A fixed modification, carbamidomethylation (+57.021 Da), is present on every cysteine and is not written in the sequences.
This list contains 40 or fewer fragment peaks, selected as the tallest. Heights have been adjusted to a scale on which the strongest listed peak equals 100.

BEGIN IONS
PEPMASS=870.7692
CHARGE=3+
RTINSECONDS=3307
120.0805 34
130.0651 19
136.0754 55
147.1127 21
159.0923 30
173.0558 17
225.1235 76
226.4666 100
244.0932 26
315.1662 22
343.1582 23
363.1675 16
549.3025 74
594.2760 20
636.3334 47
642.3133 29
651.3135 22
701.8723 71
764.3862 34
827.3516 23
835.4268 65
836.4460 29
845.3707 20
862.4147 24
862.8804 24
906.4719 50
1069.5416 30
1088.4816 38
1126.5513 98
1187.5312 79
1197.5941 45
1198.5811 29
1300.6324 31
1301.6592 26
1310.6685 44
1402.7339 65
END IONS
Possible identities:
* N(deam)GAVDALTTDEVILAGYAAQSPGTFK - 0.95
Formula: C115H180N28O41
Calculated mass: 2609.2861 Da
Cleavages seen: 16 of 25
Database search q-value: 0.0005
Observed mass: 2609.286 Da
Assignments: 120.0805 = immonium F | 136.0754 = immonium Y | 147.1127 = y1 | 173.0558 = b2 | 244.0932 = b3 | 315.1662 = a4 | 343.1582 = b4 | 363.1675 = internal AGYA | 549.3025 = y5 | 636.3334 = y6 | 642.3133 = b7 | 764.3862 = y7 | 835.4268 = y8 | 906.4719 = y9 | 1069.5416 = y10 | 1088.4816 = b11 | 1126.5513 = y11 | 1187.5312 = b12 | 1197.5941 = y12 | 1300.6324 = b13 | 1310.6685 = y13

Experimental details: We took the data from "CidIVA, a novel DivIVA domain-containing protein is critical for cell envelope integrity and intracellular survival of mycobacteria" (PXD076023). The study examines the function of DivIVA-domain proteins of Mycobacterium smegmatis, here the interaction partners of Msm5083 in lipid biogenesis. Anti-FLAG immunoprecipitates from a strain expressing 3XFLAG-tagged Msm5083 and from a control strain carrying the empty 3XFLAG vector, both grown 12 h, were compared in four biological replicates each. Proteins were cut into peptides with trypsin. Precursors were fragmented using HCD; instrument: orbitrap.